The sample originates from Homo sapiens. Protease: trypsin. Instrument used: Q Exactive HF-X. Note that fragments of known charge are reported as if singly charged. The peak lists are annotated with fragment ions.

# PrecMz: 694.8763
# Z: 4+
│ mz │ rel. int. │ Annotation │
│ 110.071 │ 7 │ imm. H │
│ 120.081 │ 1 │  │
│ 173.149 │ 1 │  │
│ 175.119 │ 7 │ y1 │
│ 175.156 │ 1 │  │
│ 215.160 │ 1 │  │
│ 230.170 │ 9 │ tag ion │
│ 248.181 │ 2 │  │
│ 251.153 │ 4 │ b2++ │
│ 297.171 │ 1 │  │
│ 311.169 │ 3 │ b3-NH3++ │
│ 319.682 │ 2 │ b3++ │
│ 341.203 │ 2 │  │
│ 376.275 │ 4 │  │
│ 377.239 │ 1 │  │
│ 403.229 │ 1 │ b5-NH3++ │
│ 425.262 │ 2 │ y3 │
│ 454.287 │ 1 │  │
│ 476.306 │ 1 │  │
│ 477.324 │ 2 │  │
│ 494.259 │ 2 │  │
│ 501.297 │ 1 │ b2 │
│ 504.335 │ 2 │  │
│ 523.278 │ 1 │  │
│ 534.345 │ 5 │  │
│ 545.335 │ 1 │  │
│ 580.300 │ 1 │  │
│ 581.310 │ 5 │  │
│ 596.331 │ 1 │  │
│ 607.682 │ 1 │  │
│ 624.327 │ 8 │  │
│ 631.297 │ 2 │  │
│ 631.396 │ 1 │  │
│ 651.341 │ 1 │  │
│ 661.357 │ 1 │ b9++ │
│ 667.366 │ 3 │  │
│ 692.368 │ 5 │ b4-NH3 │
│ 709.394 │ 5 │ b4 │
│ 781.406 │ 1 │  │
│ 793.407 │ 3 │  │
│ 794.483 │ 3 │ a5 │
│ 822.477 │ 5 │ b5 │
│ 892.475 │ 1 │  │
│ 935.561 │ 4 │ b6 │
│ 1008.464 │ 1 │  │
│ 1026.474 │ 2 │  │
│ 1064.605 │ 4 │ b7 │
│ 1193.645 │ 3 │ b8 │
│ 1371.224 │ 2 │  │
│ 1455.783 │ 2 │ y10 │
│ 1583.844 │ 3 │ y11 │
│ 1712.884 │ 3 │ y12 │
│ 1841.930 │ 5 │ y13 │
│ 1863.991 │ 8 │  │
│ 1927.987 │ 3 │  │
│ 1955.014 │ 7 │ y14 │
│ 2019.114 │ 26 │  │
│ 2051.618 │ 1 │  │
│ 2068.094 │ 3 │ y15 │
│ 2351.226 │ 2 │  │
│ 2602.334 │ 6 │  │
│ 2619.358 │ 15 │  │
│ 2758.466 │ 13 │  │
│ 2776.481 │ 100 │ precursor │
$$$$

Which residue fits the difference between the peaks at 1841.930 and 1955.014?
It works out to 113.084, which fits leucine or isoleucine (L/I) (residue mass 113.084).

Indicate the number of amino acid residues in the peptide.
It contains 19 residues.

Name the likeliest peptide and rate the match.
1) [TMT6plex]-RDHALLEEQSK[TMT6plex]QQSNEHLR, 99%

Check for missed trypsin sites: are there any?
Count: 2. Location: after R1 and K11.

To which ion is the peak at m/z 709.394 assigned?
m/z 709.394: b4, the first 4 residues (RDHA), charge 1+.

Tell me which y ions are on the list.
y1, y3, y10, y11, y12, y13, y14 and y15.